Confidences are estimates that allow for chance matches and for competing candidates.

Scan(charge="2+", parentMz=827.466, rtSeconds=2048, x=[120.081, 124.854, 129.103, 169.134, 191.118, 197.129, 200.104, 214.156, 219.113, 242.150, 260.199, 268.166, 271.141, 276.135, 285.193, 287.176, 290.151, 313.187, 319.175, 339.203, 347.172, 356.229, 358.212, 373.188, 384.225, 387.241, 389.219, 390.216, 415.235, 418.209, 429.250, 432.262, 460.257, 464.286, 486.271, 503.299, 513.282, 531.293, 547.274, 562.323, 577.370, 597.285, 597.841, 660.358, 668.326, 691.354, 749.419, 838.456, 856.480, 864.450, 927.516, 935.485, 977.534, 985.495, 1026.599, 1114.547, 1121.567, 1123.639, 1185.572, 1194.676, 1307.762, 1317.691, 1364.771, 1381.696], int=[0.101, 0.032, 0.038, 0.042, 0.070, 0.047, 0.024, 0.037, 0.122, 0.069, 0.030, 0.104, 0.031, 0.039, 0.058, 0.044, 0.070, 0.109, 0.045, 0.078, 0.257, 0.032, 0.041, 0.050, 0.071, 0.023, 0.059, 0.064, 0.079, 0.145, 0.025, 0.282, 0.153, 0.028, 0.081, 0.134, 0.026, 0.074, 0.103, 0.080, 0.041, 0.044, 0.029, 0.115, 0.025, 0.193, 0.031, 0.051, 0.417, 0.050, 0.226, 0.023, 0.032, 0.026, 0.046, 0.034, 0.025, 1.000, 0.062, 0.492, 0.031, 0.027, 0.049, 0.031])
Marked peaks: 120.081 imm F, 129.103 y_1-H2O, 169.134 internal-PV-CO, 191.118 a_2, 197.129 internal-PV, 200.104 internal-AAG, 219.113 b_2, 242.150 internal-AGI, 260.199 y_2, 268.166 internal-APV, 290.151 b_3, 313.187 internal-AAGI, 319.175 a_4, 339.203 internal-GIAP, 347.172 b_4, 432.262 a_5, 460.257 b_5, 464.286 internal-PVAPV, 503.299 a_6, 513.282 b_6-H2O, 531.293 b_6, 547.274 y_5, 562.323 y_11(2+), 577.370 internal-PVAPVI, 597.841 y_12(2+), 660.358 y_6, 856.480 y_8, 927.516 y_9, 1123.639 y_11, 1194.676 y_12, 1307.762 y_13, 1364.771 y_14
Interpretation: FAAGIAPVAPVIGDDLK - 0.99
Theoretical neutral mass: 1652.9138 Da | Share of listed intensity explained: 74% | Bond coverage: 10 of 16 | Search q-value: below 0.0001 | Neutral mass: 1652.917 Da | Order taken from the database: F1-A2, P7-V8, P10-V11, G13-D15, L16-K17
Likely also present: SSVPVAEM[Oxidation]FGFAGAIR [z=2] - 838.456 y_8, 985.495 y_9, 1185.572 y_11, 1381.696 y_13

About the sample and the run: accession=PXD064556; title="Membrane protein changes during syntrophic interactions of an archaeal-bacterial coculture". Organisms in this study: Nitratidesulfovibrio vulgaris str. Hildenborough and Methanococcus maripaludis S2. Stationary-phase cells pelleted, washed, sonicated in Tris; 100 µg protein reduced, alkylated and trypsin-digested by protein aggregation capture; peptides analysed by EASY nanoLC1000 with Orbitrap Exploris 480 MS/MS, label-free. The sample: treatment: monoculture; material: whole cells; medium: CCMA medium, anaerobic, 37 °C; time: stationary phase. Enzymatic digestion was performed using trypsin. Tandem mass spectra were obtained on Orbitrap Exploris 480 by means of HCD fragmentation.